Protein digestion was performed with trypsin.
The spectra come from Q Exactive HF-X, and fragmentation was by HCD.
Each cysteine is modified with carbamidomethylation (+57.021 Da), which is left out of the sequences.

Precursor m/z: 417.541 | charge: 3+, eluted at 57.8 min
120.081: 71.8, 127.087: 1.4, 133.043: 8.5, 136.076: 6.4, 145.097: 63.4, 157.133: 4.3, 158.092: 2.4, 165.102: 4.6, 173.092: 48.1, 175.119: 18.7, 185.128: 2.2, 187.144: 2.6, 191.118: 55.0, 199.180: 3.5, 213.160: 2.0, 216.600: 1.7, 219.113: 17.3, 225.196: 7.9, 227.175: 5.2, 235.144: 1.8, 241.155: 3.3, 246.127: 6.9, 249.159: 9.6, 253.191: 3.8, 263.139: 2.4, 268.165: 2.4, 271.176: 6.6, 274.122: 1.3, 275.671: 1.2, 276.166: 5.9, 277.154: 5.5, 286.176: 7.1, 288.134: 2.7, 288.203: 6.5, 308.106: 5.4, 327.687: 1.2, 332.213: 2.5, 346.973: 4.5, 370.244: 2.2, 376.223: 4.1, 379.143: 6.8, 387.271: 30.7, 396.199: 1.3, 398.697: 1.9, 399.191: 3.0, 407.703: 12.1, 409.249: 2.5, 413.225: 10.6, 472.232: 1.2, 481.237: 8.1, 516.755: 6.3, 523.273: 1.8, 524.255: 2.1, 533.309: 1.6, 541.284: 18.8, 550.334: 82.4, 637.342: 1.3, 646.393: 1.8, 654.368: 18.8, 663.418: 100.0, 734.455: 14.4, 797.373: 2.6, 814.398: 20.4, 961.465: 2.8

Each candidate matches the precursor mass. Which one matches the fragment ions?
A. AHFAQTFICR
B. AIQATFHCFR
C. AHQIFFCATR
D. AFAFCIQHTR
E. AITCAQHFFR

D fits best. The matched b and y ions number 1 for A, 2 for B, 2 for C, 12 for D and 3 for E.

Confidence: very high, 99%
Ions assigned: 175.119 = y1 +R, 276.166 = y2 +T, 413.225 = y3 +H, 541.284 = y4 +Q, 654.368 = y5 +I, 327.687 = y5^2+, 814.398 = y6 +C, 407.703 = y6^2+, 961.465 = y7 +F, 481.237 = y7^2+, 516.755 = y8^2+ +A, 219.113 = b2 +AF, 158.092 = y1-NH3, 396.199 = y3-NH3, 523.273 = y4-H2O, 524.255 = y4-NH3, 637.342 = y5-NH3, 797.373 = y6-NH3, 398.697 = y6-H2O^2+, 399.191 = y6-NH3^2+, 472.232 = y7-H2O^2+, 191.118 = a2, 379.143 = internal AFC, 120.081 = imm F, 133.043 = imm C(cam)